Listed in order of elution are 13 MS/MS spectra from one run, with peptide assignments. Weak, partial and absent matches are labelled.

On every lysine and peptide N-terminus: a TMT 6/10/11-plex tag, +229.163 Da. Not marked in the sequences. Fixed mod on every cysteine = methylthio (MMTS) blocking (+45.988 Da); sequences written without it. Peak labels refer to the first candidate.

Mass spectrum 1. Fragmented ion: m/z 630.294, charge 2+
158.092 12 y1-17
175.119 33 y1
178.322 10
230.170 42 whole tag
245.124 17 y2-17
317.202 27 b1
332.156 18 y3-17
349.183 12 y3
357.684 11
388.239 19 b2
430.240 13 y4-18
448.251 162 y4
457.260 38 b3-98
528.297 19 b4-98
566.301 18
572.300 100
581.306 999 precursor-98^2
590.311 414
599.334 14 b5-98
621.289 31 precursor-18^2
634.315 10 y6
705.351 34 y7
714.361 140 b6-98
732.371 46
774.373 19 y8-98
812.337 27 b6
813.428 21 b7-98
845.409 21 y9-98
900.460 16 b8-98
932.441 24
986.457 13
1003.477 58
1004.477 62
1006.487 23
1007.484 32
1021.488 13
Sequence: SAS[+79.9663]AADVSSR
Est. probability: 99%
Calculated mass: 1258.5758 Da; From protein: Unconventional myosin-XVIIIa (Myo18a, A0A4Y5WWJ7); Organism: Mus musculus; Precursor neutral mass: 1258.573 Da; Order taken from the database: A5-D6

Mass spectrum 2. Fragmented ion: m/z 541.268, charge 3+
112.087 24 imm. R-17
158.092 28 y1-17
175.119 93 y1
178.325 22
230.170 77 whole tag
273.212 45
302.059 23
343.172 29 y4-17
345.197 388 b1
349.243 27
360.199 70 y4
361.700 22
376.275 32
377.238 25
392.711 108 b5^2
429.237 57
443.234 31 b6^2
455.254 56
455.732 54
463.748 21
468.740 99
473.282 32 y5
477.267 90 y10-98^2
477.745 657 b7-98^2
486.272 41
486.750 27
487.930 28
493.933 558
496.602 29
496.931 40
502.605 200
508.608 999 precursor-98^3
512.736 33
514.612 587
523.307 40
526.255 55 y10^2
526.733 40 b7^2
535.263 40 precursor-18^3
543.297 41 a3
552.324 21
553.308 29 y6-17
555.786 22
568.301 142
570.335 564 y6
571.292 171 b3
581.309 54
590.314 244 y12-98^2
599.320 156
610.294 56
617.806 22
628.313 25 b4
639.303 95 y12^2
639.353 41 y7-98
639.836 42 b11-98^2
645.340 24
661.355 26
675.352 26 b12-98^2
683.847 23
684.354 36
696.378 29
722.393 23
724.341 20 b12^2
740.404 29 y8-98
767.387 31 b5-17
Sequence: DPEGRTS[+79.9663]PLGGAR
Est. probability: 98%
Calculated mass: 1620.7824 Da; From protein: Proline rich basic protein 1 (Prob1, A0A087WR45); Organism: Mus musculus; Precursor neutral mass: 1620.782 Da; Order taken from the database: P2-E3, G10-A12

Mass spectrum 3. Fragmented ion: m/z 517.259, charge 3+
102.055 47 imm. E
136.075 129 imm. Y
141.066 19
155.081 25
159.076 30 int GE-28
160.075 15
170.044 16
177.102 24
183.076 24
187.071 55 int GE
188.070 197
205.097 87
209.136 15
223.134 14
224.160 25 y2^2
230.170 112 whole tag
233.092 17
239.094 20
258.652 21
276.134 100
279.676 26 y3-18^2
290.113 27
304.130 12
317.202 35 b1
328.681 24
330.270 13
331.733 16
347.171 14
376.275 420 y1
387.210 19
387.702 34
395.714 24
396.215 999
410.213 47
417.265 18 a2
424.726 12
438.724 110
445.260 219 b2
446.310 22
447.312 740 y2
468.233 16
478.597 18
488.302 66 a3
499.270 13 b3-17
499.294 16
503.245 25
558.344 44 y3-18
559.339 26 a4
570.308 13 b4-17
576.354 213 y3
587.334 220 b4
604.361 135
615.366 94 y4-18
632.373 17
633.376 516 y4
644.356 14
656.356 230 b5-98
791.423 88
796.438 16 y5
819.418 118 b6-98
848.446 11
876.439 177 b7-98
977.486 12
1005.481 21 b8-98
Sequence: SQAAS[+79.9663]YGEAK
Est. probability: 99%
Calculated mass: 1548.7591 Da; From protein: Myomesin 2 (Myom2, Q14BI5); Organism: Mus musculus; Precursor neutral mass: 1548.755 Da; Order taken from the database: none

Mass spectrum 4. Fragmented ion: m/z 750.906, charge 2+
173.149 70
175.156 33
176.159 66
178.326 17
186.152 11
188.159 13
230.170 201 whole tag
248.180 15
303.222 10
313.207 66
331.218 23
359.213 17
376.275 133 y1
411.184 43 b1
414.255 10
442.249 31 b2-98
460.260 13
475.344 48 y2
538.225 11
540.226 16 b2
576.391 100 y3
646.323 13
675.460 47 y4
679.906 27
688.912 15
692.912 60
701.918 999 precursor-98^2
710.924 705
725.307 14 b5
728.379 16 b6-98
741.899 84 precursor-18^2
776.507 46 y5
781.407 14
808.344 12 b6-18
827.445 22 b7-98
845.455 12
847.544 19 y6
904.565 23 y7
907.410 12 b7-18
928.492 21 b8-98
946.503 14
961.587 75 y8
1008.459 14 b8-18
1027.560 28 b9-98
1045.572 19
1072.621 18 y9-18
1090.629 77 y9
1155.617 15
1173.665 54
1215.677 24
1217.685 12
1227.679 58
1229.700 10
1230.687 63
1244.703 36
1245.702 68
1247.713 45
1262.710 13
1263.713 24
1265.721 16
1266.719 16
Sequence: T[+79.9663]EGGATVTVK
Est. probability: 99%
Calculated mass: 1499.8002 Da; From protein: Myosin-4 (Myh4, Q5SX39); Organism: Mus musculus; Precursor neutral mass: 1499.797 Da; Order taken from the database: none

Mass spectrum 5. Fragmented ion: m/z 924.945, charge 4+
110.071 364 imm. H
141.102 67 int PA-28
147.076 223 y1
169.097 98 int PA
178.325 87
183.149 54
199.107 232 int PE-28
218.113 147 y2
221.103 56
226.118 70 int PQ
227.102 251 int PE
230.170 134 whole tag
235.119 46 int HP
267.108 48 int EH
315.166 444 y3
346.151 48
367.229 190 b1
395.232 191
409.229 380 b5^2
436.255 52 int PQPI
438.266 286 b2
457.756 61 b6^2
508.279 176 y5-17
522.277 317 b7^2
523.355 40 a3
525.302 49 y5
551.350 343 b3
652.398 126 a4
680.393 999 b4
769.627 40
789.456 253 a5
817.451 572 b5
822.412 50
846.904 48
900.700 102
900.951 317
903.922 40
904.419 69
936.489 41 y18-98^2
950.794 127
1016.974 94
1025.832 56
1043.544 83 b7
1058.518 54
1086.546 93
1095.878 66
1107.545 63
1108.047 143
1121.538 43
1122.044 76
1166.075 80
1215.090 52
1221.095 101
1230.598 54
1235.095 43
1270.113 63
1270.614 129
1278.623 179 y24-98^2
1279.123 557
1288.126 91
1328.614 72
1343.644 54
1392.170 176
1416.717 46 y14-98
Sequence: HALEHPEPESEQNGLERPGSGRET[+79.9663]PQPIPAQ
Est. probability: 70%
Alternatives: HALEHPEPESEQNGLERPGS[+79.9663]GRETPQPIPAQ [20%]
From protein: Ankyrin repeat domain-containing protein 2 (Ankrd2, Q9WV06); Organism: Mus musculus; Precursor neutral mass: 3695.751 Da

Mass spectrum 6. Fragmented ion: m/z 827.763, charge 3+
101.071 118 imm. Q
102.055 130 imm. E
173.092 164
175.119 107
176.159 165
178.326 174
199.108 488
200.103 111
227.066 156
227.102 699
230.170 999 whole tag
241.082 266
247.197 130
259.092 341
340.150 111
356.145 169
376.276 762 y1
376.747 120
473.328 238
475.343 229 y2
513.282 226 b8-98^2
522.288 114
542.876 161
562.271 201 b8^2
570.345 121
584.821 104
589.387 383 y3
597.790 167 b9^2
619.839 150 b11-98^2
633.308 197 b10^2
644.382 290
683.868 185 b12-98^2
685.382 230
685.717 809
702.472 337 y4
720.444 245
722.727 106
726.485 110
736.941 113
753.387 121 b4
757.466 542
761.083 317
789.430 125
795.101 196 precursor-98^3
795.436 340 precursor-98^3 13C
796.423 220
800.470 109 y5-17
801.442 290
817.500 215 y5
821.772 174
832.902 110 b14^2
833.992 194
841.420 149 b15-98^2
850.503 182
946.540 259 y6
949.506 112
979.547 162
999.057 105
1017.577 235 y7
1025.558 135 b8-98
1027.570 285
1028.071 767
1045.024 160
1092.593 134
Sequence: S[+79.9663]TRVPGTDAAAQAEDLNVK
Est. probability: 45%
Alternatives: ST[+79.9663]RVPGTDAAAQAEDLNVK [40%]; STRVPGT[+79.9663]DAAAQAEDLNVK [10%]
From protein: Mitotic deacetylase associated SANT domain protein (Mideas, E9Q2I4); Organism: Mus musculus; Precursor neutral mass: 2480.267 Da

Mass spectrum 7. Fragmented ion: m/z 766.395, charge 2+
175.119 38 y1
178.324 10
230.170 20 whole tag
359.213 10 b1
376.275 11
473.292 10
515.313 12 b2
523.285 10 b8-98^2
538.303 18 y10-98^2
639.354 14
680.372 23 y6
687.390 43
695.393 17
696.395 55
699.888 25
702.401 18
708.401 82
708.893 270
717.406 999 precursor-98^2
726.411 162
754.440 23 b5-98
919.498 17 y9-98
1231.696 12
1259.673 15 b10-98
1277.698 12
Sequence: ERLGS[+79.9663]FGSITR
Est. probability: 95%
Calculated mass: 1530.7758 Da; From protein: Filamin-C (Flnc, Q8VHX6); Organism: Mus musculus; Precursor neutral mass: 1530.775 Da; Order taken from the database: L3-S5, F6-T10

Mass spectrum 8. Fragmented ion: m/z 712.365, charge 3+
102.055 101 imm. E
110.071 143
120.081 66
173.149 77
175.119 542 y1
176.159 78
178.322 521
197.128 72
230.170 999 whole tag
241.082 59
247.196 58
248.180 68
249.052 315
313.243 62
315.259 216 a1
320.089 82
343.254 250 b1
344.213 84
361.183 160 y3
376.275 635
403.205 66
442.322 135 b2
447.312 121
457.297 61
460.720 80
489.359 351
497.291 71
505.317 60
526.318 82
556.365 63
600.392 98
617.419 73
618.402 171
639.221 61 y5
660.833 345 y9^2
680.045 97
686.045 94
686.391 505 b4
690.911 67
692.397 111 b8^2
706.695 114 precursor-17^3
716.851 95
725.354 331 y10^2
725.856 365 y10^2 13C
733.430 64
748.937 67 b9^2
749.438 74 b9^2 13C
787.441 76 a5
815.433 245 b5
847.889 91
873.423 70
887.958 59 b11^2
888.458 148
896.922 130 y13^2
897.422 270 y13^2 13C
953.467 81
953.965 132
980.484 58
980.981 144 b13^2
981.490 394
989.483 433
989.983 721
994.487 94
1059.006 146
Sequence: IVEDEPNKICEADR
Est. probability: 99%
Calculated mass: 2134.0804 Da; From protein: Exportin-2 (Cse1l, Q9ERK4); Organism: Mus musculus; Precursor neutral mass: 2134.073 Da; Order taken from the database: E3-D4, P6-K8, C10-E11, A12-D13

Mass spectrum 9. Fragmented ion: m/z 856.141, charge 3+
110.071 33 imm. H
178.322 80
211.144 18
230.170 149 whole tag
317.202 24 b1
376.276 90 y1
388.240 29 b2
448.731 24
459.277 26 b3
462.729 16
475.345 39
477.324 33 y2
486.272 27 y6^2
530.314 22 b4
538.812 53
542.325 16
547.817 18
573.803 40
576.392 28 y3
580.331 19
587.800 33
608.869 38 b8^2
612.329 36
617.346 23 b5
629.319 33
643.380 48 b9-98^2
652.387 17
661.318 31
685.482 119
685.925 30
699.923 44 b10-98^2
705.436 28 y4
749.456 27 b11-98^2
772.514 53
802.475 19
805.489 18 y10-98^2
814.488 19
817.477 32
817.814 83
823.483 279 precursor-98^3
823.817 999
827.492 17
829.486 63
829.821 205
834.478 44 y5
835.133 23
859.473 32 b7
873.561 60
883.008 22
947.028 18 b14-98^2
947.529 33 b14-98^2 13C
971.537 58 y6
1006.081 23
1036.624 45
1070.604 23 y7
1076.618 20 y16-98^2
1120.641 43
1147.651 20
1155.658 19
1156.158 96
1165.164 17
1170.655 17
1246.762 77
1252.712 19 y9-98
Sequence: SAAASLEKS[+79.9663]IVHEEVTK
Est. probability: 99%
Calculated mass: 2565.4024 Da; From protein: Titin (Ttn, A2ASS6); Organism: Mus musculus; Precursor neutral mass: 2565.401 Da; Order taken from the database: L6-E7, S9-I10

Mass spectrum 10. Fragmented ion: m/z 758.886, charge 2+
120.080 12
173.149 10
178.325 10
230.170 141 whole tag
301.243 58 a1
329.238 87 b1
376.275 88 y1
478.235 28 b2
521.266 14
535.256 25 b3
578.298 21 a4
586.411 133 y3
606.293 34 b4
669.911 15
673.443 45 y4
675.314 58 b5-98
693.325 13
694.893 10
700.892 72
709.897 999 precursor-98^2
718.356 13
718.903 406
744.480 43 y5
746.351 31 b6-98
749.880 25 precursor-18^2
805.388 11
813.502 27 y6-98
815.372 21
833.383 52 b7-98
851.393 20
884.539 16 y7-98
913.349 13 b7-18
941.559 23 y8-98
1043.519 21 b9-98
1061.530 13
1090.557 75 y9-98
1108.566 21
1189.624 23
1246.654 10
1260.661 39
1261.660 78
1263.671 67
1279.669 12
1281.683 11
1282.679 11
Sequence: VCGAS[+79.9663]ASPLK
Est. probability: 99%
Calculated mass: 1515.7596 Da; From protein: Myomesin 2 (Myom2, Q14BI5); Organism: Mus musculus; Precursor neutral mass: 1515.757 Da; Order taken from the database: P8-L9

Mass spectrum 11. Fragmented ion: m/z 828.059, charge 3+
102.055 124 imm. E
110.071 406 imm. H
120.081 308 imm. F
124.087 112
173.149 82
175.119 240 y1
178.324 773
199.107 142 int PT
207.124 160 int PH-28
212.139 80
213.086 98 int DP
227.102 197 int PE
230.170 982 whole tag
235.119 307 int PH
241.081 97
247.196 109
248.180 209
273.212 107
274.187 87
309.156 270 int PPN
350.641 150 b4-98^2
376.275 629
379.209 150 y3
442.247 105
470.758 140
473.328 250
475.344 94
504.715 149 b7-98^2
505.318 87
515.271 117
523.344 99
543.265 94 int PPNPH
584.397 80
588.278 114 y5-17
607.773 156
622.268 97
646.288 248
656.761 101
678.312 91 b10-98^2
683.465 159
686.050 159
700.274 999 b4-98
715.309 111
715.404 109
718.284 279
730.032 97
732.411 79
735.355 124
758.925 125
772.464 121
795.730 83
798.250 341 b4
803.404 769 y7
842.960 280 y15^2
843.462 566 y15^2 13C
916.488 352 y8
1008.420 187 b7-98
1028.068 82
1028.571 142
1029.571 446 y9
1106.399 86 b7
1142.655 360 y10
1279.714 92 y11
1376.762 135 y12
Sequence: CHS[+79.9663]DPPNPHLIIPTPEGFR
Est. probability: 99%
Calculated mass: 2481.1537 Da; From protein: Mitogen-activated protein kinase kinase kinase 4 (Mek4b, Q8K4X6); Organism: Mus musculus; Precursor neutral mass: 2481.155 Da; Order taken from the database: C1-D4, P5-N7, P13-E16, G17-F18

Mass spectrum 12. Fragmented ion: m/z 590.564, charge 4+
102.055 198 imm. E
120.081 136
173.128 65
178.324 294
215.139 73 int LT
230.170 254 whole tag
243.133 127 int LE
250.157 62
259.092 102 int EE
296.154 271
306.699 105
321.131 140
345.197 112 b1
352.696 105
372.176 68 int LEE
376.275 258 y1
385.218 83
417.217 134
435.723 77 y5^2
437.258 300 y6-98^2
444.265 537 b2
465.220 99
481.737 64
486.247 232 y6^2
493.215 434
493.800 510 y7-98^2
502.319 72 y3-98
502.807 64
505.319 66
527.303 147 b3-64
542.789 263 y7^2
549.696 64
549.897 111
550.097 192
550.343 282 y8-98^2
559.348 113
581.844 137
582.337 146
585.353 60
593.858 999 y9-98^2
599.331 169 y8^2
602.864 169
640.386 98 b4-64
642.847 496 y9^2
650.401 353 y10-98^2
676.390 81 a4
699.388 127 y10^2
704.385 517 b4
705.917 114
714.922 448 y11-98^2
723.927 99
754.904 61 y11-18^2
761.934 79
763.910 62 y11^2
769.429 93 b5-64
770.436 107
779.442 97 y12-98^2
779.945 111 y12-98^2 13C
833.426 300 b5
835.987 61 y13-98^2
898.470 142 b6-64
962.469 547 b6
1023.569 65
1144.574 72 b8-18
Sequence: DVM[+15.9949]LEELSLLTNRGS[+79.9663]K
Est. probability: 95%
Calculated mass: 2358.2272 Da; From protein: Myozenin-1 (Myoz1, Q9JK37); Organism: Mus musculus; Precursor neutral mass: 2358.227 Da; Order taken from the database: M3-L4, N12-S15

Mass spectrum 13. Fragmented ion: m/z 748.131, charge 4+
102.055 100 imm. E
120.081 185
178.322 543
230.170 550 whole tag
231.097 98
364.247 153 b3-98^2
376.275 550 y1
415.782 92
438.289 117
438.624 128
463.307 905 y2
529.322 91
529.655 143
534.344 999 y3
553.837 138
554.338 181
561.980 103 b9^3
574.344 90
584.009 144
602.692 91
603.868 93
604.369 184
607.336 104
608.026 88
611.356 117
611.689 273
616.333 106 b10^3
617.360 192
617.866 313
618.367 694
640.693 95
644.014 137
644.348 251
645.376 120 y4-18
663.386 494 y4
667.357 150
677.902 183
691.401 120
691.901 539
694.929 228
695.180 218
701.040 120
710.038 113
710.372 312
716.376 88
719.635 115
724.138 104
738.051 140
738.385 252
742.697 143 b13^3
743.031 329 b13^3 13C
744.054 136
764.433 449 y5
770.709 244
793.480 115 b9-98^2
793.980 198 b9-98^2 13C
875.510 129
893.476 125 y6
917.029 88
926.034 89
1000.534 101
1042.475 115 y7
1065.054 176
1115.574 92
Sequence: KAS[+79.9663]LKDSGEYTCETEASK
Est. probability: 85%
Alternatives: KASLKDS[+79.9663]GEYTCETEASK [10%]
Calculated mass: 2988.4997 Da; From protein: Obscurin (Obscn, A2AAJ9); Organism: Mus musculus; Precursor neutral mass: 2988.495 Da; Order taken from the database: K1-E9

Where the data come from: This one is from Mus musculus. The study asks how the natural compound Corylin delays aging in mice, using proteome, phosphoproteome and lysine acetylome profiling of quadriceps, kidney and liver from male and female mice. Young, aged, and aged Corylin-treated mice are compared, with samples multiplexed by TMT 10-plex labeling alongside a pooled reference channel. These runs are the phosphoproteome part. Conditions of this sample: strain: C57BL/6J; material: quadriceps muscle; extract: TiO2 phosphopeptide enrichment (acetyl-lysine flow-through); sex: female; mixed groups: young, aged, aged + Corylin, pooled reference. Enzyme used for proteolysis: trypsin. Source instrument: Orbitrap Fusion Lumos.